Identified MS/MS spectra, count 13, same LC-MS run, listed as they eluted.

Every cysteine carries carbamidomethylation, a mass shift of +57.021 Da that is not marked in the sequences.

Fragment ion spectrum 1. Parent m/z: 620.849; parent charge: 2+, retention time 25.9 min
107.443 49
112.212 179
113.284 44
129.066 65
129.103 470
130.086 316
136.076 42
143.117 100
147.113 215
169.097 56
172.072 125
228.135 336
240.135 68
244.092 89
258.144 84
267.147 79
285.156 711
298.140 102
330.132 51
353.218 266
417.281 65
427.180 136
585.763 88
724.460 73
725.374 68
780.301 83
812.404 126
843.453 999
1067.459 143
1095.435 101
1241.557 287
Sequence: LNGLPAEEAAKK (good)
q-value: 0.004
Protein match: Electron transfer flavoproteinalpha/beta-subunit (TPE_1252, S5ZMC3)
Neutral mass: 1239.683 Da
Annotation: 129.103 y1-H2O | 130.086 y1-NH3 | 147.113 y1 | 169.097 PA internal | 172.072 NG internal | 228.135 b2 | 267.147 b3-H2O | 285.156 b3 | 298.140 PAE internal | 330.132 AEE internal | 417.281 y4 | 427.180 PAEE internal | 843.453 y8

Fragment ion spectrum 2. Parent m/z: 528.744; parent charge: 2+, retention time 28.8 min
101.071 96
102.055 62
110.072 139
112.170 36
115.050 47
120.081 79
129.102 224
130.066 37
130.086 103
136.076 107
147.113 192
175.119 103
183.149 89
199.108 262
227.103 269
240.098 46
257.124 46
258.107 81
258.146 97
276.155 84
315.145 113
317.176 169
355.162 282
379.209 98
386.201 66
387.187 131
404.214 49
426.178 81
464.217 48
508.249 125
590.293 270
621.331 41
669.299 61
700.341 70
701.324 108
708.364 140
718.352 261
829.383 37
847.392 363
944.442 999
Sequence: SNM[+15.9949]SIEFGR (good)
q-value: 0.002
Protein match: Uncharacterized protein (TPE_2137, S6A4P2)
Neutral mass: 1055.473 Da
Annotation: 102.055 Imm-E | 120.081 Imm-F | 175.119 y1 | 379.209 y3 | 508.249 y4 | 621.331 y5 | 708.364 y6
Looks chimeric with: IPEQWQEK/2 at m/z 529.27, with 147.113 y1 | 276.155 y2 | 404.214 y3 | 590.293 y4 | 718.352 y5 | 847.392 y6 | 944.442 y7

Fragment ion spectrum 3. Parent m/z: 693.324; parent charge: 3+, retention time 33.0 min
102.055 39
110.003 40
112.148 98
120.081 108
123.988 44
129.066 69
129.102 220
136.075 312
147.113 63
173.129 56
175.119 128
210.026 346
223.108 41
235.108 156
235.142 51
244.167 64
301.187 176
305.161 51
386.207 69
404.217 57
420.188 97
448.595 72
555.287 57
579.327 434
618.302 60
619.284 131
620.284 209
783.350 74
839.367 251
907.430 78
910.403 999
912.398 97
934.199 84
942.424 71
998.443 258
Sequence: RTVM[+15.9949]DYGAVAGASYTDEQK (good)
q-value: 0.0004
Protein match: Flagellar filament outer layer protein (flaA, S6A3W7)
Neutral mass: 2076.950 Da
Annotation: 102.055 Imm-E | 129.066 GA internal | 129.102 y1-H2O | 136.075 Imm-Y | 147.113 y1 | 386.207 y3-H2O | 404.217 y3 | 420.188 b7++ | 555.287 b5-CH4SO | 619.284 b5 | 620.284 y5 | 783.350 y6 | 839.367 b7 | 910.403 b8 | 998.443 y9

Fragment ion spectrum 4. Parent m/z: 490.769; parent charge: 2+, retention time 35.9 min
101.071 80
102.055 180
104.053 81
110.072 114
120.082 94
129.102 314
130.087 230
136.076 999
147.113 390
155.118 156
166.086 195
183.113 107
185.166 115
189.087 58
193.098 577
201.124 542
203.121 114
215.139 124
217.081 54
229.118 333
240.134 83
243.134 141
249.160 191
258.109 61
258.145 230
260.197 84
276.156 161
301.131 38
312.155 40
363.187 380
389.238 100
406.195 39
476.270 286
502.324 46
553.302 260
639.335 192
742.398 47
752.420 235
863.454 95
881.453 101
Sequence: VELYLSEK (firm)
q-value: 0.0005
Protein match: Methyl-accepting chemotaxis protein (TPE_0855, S6A391)
Neutral mass: 979.523 Da
Annotation: 102.055 Imm-E | 129.102 y1-H2O | 130.087 y1-NH3 | 136.076 Imm-Y | 147.113 y1 | 189.087 SE-CO internal | 201.124 a2 | 215.139 EL-CO internal | 217.081 SE internal | 229.118 b2 | 243.134 EL internal | 258.145 y2-H2O | 276.156 y2 | 363.187 y3 | 406.195 ELY internal | 476.270 y4 | 639.335 y5 | 752.420 y6 | 863.454 y7-H2O | 881.453 y7

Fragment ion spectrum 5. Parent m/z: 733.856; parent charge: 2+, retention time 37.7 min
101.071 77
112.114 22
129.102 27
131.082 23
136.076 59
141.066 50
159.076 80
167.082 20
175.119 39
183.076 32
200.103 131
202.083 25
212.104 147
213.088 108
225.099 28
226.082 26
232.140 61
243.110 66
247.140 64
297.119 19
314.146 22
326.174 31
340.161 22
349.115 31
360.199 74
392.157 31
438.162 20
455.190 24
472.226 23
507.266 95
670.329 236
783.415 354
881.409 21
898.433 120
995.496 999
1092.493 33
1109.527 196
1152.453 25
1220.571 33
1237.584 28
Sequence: GTAQNPDIYFQGR (firm)
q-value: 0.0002
Protein match: Pyruvate ferredoxin/flavodoxin oxidoreductase (TPE_0803, S6A867)
Neutral mass: 1465.697 Da
Annotation: 101.071 Imm-Q | 131.082 a2 | 136.076 Imm-Y | 141.066 b2-H2O | 159.076 b2 | 175.119 y1 | 200.103 AQ internal | 212.104 b3-H2O | 213.088 PD internal | 232.140 y2 | 243.110 QN internal | 314.146 AQN internal | 340.161 b4-H2O | 360.199 y3 | 455.190 b5-NH3 | 507.266 y4 | 670.329 y5 | 783.415 y6 | 881.409 y7-NH3 | 898.433 y7 | 995.496 y8 | 1109.527 y9 | 1220.571 y10-NH3 | 1237.584 y10

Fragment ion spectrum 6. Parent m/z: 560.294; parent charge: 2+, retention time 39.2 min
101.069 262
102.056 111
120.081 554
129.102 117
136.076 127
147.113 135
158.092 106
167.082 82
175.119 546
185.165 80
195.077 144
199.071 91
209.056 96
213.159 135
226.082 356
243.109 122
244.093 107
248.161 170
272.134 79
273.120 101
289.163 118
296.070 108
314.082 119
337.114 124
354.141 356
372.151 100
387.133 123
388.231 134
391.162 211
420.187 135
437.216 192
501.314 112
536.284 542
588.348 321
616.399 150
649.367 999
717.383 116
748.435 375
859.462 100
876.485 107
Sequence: ENQVIVFDR (firm)
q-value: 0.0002
Protein match: NADH oxidase (TPE_0842, S5ZYX1)
Neutral mass: 1118.573 Da
Annotation: 102.056 a1 | 120.081 Imm-F | 158.092 y1-NH3 | 175.119 y1 | 185.165 VI-CO internal | 213.159 VI internal | 226.082 b2-H2O | 243.109 NQ internal | 244.093 b2 | 272.134 y2-H2O | 273.120 y2-NH3 | 354.141 b3-H2O | 372.151 b3 | 420.187 y3-NH3 | 437.216 y3 | 536.284 y4 | 649.367 y5 | 748.435 y6 | 859.462 y7-NH3 | 876.485 y7

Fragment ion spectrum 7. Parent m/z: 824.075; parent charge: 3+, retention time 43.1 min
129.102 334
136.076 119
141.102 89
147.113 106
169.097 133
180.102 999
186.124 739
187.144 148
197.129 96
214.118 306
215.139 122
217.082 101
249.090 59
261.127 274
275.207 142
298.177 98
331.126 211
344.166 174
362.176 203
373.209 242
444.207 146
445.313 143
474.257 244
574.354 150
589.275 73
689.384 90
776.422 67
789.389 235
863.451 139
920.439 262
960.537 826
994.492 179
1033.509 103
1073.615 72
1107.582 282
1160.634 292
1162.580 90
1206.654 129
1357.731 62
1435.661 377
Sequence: IM[+15.9949]TIETADSANM[+15.9949]SIGTIDEGLKK (good)
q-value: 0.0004
Protein match: Flagellin (TPE_2205, S6A8Z3)
Neutral mass: 2469.203 Da
Annotation: 129.102 y1-H2O | 147.113 y1 | 197.129 b2-CH4SO | 261.127 b2 | 275.207 y2 | 298.177 b3-CH4SO | 344.166 b3-H2O | 362.176 b3 | 445.313 y4 | 574.354 y5 | 689.384 y6 | 960.537 y9 | 1073.615 y10 | 1160.634 y11 | 1357.731 y13-CH4SO
Looks chimeric with: NVGSEEIMSIDTPEK/2 at m/z 824.89, with 214.118 b2 | 373.209 y3 | 474.257 y4 | 920.439 y8 | 1435.661 y13

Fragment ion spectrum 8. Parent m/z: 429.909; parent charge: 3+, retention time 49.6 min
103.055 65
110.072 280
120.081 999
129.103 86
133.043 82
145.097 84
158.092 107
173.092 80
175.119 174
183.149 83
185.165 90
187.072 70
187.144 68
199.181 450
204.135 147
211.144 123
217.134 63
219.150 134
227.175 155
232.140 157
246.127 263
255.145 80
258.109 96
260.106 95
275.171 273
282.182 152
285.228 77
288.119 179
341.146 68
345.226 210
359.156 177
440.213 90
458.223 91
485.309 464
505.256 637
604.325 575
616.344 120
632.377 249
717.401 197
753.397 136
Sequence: ITADAVIVCIGR (firm)
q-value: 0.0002
Protein match: Dihydrolipoyl dehydrogenase (lpdA, S5ZZX2)
Neutral mass: 1286.705 Da
Annotation: 133.043 Imm-C(cam) | 158.092 y1-NH3 | 175.119 y1 | 187.144 a2 | 232.140 y2 | 258.109 ADA internal | 288.119 TAD internal | 345.226 y3 | 359.156 TADA internal | 505.256 y4 | 604.325 y5

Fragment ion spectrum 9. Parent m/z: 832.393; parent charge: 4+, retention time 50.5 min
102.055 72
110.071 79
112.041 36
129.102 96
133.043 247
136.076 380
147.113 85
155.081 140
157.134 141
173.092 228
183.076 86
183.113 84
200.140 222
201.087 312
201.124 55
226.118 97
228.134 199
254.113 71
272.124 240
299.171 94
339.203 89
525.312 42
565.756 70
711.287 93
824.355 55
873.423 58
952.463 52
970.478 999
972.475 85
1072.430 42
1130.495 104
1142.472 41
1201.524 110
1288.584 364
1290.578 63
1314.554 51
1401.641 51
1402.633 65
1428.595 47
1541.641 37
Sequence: EAAINIEGMNAEKYDYIISACPSCTHQLK (good)
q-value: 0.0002
Protein match: (Fe-S)-binding protein (TPE_1245, S5ZU81)
Neutral mass: 3325.543 Da
Annotation: 102.055 a1 | 110.071 Imm-H | 129.102 y1-H2O | 133.043 Imm-C(cam) | 136.076 Imm-Y | 147.113 y1 | 173.092 a2 | 183.076 b2-H2O | 183.113 IS-H2O internal | 200.140 IN-CO internal | 201.087 b2 | 201.124 IS internal | 228.134 IN internal | 254.113 b3-H2O | 272.124 b3 | 299.171 AIN internal | 525.312 y4 | 565.756 y9++ | 711.287 PSCTHQ internal | 873.423 y7 | 952.463 y8-H2O | 970.478 y8 | 1130.495 y9 | 1201.524 y10 | 1288.584 y11 | 1401.641 y12 | 1402.633 y12 isotope

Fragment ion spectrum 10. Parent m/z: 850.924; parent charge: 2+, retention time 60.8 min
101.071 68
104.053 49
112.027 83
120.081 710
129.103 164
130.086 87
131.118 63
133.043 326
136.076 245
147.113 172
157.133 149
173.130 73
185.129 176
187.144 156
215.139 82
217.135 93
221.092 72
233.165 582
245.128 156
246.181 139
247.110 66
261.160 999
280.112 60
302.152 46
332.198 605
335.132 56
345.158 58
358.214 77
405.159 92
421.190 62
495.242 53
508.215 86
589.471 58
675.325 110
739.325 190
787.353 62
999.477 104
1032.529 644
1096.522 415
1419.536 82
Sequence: FLALCPFIGM[+15.9949]SSDVK (firm)
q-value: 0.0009
Protein match: Na(+)-translocating NADH-quinone reductase, E subunit (nqrE, S5ZU30)
Neutral mass: 1699.833 Da
Annotation: 104.053 Imm-M | 120.081 Imm-F | 129.103 y1-H2O | 130.086 y1-NH3 | 133.043 Imm-C(cam) | 147.113 y1 | 157.133 LA-CO internal | 185.129 LA internal | 217.135 PF-CO internal | 233.165 a2 | 245.128 PF internal | 246.181 y2 | 261.160 b2 | 332.198 b3 | 345.158 ALC internal | 358.214 PFI internal | 405.159 CPF internal | 675.325 y7-CH4SO | 739.325 y7 | 999.477 y9 | 1032.529 y10-CH4SO | 1096.522 y10

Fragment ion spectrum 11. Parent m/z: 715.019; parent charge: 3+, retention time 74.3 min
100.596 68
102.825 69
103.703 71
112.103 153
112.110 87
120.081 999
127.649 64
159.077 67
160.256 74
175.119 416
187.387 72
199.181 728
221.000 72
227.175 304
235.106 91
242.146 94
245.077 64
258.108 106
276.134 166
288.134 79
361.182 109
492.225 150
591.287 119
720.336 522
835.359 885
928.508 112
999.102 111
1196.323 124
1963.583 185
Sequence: IIEGAFASFTGTIDEVMADR (good)
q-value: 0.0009
Protein match: Transcription termination/antitermination protein NusG (nusG, S6A7Z4)
Neutral mass: 2142.035 Da
Annotation: 120.081 Imm-F | 159.077 AS internal | 175.119 y1 | 199.181 a2 | 227.175 b2 | 235.106 SF internal | 245.077 DE internal | 258.108 EGA internal | 276.134 GAF internal | 361.182 y3 | 492.225 y4 | 591.287 y5 | 720.336 y6 | 835.359 y7

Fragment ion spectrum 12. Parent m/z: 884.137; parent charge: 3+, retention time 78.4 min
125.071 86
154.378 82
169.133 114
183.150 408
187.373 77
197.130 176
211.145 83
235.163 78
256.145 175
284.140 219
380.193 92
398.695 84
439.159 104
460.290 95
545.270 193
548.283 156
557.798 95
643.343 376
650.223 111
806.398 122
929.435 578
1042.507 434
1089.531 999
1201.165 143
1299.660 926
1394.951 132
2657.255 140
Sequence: ELHSVFTDIPVIPIPWYPEEIR (good)
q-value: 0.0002
Protein match: arsenite-transporting ATPase (TPE_1249, S6A8F6)
Neutral mass: 2649.389 Da
Annotation: 169.133 PV-CO internal | 183.150 IP-CO internal | 197.130 PV internal | 211.145 IP internal | 256.145 PW-CO internal | 284.140 PW internal | 380.193 b3 | 545.270 y8++ | 548.283 b5-H2O | 643.343 y5 | 806.398 y6 | 929.435 b8 | 1042.507 b9 | 1089.531 y8 | 1299.660 y10

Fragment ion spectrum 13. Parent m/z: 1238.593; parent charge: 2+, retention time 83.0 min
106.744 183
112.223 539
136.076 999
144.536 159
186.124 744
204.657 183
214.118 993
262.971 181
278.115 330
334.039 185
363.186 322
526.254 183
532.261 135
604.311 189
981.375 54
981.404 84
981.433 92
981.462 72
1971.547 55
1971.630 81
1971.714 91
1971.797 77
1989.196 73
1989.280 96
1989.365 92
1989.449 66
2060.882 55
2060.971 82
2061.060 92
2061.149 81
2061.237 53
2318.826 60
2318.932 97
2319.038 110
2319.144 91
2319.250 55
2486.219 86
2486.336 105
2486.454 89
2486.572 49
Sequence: NVYNIMGSFLGLSVYEYYTDK (good)
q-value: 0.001
Protein match: Coenzyme A disulfide reductase (TPE_2679, S6A585)
Neutral mass: 2475.171 Da
Annotation: 136.076 Imm-Y | 186.124 a2 | 214.118 b2 | 278.115 YN internal | 363.186 y3 | 526.254 y4 | 604.311 b5 | 981.433 y7

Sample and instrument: Recorded for this sample: organism: Treponema pedis; material: cell pellet. The peptides come from proteins digested with trypsin. Recorded on Q Exactive.